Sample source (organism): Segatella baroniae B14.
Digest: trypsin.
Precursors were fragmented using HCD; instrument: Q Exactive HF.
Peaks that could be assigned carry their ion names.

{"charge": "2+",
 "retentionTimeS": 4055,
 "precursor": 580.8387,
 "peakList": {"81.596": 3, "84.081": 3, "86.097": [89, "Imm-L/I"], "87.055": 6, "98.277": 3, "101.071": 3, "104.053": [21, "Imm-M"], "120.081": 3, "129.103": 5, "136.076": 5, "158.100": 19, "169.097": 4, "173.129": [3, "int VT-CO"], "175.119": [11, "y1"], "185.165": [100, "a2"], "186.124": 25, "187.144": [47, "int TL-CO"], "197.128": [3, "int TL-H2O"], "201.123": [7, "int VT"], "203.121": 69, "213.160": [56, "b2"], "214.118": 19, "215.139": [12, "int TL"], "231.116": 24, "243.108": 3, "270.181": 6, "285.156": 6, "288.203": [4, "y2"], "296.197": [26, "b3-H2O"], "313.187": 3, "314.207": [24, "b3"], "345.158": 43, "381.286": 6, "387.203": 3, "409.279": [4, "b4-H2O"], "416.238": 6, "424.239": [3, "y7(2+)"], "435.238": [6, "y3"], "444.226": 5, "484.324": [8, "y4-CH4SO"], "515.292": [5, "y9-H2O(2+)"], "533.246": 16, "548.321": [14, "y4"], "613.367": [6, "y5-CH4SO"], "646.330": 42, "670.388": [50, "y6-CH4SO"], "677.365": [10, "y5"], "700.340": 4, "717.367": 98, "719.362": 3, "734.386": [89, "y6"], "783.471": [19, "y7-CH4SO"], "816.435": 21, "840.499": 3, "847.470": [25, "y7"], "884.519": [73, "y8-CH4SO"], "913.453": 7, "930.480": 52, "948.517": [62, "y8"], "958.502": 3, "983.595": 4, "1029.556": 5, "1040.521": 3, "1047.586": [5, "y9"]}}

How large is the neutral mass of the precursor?
Evaluating 2 × (m/z − 1.00728) gives 1159.663 Da.

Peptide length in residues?
It contains 10 residues.

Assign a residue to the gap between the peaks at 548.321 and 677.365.
Gap of 129.044 observed, consistent with residue mass 129.043 for glutamate (E).

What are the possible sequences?
1) IVTLGEIM[Oxidation]LR [0.99]

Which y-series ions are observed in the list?
y1, y2, y3, y4, y5, y6, y7, y8 and y9.

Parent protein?
2-dehydro-3-deoxygluconokinase (PBR_1316, D8DWR0), residues 4 to 13.